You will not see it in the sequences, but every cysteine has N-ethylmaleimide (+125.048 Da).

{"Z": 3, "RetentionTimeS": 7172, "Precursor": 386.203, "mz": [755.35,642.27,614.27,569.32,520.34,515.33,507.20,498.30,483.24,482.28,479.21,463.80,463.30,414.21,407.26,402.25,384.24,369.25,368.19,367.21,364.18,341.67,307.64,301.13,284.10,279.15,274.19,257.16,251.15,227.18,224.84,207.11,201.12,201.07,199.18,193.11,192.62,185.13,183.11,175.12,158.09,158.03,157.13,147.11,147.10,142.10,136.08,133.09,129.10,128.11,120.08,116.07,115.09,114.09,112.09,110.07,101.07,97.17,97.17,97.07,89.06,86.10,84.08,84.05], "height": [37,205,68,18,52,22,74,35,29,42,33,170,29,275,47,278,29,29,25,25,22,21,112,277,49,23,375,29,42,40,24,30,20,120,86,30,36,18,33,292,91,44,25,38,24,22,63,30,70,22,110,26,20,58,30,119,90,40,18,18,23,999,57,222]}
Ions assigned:
175.12,y1 +R
274.19,y2 +V
402.25,y3 +Q
515.33,y4 +L
301.13,b2 +YH
414.21,b3 +L
642.27,b4 +C
755.35,b5 +L
158.09,y1-NH3
257.16,y2-NH3
384.24,y3-H2O
193.11,y3-NH3++
498.30,y4-NH3
483.24,b7-NH3++
614.27,a4
251.15,internal HL
479.21,internal HLC
84.05,imm Q-NH3
86.10,imm L/I
101.07,imm Q
110.07,imm H
112.09,imm R-NH3
136.08,imm Y
Suggested sequence: YHLCLQVR
Confidence: 0.99
Not ruled out: n/a
Mods: only the fixed ones | Elemental formula: C52H81N15O13S | Monoisotopic mass: 1155.5859 Da | Bonds covered: 6 of 7 | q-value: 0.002 | Measured neutral mass: 1155.587 Da | Order not shown by the fragments: Y1-H2

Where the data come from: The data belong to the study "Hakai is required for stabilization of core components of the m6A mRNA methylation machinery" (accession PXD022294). The biological source of the sample is Drosophila melanogaster. Sample conditions: strain: S2R+; material: cells; genotype: control knockdown (lacZ dsRNA). The sample was digested using trypsin. Spectra were recorded on Q Exactive Plus using HCD fragmentation.